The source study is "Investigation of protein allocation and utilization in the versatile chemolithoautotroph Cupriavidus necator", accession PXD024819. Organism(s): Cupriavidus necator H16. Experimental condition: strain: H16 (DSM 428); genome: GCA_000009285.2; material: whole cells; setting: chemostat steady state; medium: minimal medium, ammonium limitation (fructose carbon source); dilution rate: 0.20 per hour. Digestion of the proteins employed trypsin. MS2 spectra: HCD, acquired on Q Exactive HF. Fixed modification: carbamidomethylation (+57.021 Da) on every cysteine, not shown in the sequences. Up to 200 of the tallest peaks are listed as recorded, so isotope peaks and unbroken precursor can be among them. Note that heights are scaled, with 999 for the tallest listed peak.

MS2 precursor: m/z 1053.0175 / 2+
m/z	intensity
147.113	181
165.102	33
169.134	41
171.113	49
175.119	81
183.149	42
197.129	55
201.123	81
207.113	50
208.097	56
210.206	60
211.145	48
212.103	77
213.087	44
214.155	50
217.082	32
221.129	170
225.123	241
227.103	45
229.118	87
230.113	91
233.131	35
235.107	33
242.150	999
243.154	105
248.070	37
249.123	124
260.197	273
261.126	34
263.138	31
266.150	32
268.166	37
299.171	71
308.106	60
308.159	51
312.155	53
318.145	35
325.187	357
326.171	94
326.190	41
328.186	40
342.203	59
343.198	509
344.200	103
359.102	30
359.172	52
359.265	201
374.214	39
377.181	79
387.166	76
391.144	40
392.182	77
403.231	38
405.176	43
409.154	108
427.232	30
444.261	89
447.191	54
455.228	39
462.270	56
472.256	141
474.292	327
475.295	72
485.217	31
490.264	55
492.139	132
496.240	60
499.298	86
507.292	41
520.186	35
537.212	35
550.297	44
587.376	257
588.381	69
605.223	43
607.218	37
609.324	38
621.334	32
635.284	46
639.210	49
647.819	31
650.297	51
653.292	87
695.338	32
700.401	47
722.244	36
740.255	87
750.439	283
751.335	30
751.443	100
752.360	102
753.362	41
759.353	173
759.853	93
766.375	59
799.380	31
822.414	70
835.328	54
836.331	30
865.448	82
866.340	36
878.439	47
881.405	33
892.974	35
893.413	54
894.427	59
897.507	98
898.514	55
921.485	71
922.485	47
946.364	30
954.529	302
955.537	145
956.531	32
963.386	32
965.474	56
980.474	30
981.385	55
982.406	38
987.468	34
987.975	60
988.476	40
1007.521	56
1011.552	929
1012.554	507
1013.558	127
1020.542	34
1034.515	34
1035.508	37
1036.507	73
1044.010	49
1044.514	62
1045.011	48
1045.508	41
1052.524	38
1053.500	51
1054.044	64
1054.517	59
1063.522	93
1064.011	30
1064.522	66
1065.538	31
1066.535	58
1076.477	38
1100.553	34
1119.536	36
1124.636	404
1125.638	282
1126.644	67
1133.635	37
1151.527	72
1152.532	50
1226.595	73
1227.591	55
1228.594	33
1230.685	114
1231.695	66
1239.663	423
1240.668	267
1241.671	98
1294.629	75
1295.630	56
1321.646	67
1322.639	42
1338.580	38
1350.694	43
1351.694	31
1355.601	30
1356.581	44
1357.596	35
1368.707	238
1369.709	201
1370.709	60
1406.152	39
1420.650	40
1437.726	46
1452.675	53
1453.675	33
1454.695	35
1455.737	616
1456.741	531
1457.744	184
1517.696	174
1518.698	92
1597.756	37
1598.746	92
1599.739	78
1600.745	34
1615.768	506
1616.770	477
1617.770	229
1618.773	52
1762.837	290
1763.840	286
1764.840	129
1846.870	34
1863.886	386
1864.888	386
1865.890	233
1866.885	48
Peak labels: y1 at 147.113; y2 at 260.197; y3 at 359.265; y4 at 474.292; y5 at 587.376; y6 at 750.439; y7 at 897.507; y8 at 954.529; y9 at 1011.552; y10 at 1124.636; y11 at 1239.663; y12 at 1368.707; y13 at 1455.737; y14 at 1615.768; y15 at 1762.837; y16 at 1863.886; b2 at 242.150; b3 at 343.198; b4 at 490.264; b5 at 650.297; b12 at 1355.601; y12-H2O at 1350.694; y13-H2O at 1437.726; y14-H2O at 1597.756; y14-NH3 at 1598.746; y14-H2O^2 at 799.380; y16-NH3 at 1846.870; y17-H2O^2 at 987.468; b2-NH3 at 225.123; b3-H2O at 325.187; b3-NH3 at 326.171; b4-H2O at 472.256; b8-H2O at 963.386; b9-H2O at 1076.477; a2 at 214.155; a4 at 462.270; p-H2O^2 at 1044.010; internal-LG at 171.113; internal-DL-CO at 201.123; internal-QT-H2O at 212.103; internal-SE at 217.082; internal-TF-CO at 221.129; internal-DL at 229.118; internal-QT at 230.113; internal-CS at 248.070; internal-TF at 249.123; internal-FC at 308.106; internal-LDV at 328.186; internal-QTF-H2O at 359.172; internal-QTF at 377.181; internal-TFC-H2O at 391.144; internal-YLD at 392.182; internal-TFC at 409.154; internal-CSED at 492.139; internal-QTFC at 537.212; b2+i at 243.154; b3-H2O+i at 326.190; b3+i at 344.200; y4+i at 475.295; y5+i at 588.381; y6+i at 751.443; y7+i at 898.514; y8+i at 955.537; y17-H2O^2+i at 987.975; y17-H2O^2+2i at 988.476; y9+i at 1012.554; y9+2i at 1013.558; p-H2O^2+i at 1044.514; p-H2O^2+2i at 1045.011; p-H2O^2+3i at 1045.508; y10+i at 1125.638; y10+2i at 1126.644; y11+i at 1240.668; y11+2i at 1241.671; y12-H2O+i at 1351.694; y12+i at 1369.709; y12+2i at 1370.709; y13+i at 1456.741; y13+2i at 1457.744; y14-NH3+i at 1599.739; y14-NH3+2i at 1600.745; y14+i at 1616.770; y14+2i at 1617.770; y14+3i at 1618.773; y15+i at 1763.840; y15+2i at 1764.840; y16+i at 1864.888; y16+2i at 1865.890; y16+3i at 1866.885
Putative peptide: LQTFCSEDLGGFYLDVLK (prob. 99%)
PTMs: only the fixed ones
Theoretical neutral mass: 2104.0187 Da
Intensity explained: 73%
Bond coverage: 16 of 17
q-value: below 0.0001
Protein: Isoleucine--tRNA ligase (ileS, Q0K7A0)
Precursor neutral mass: 2104.020 Da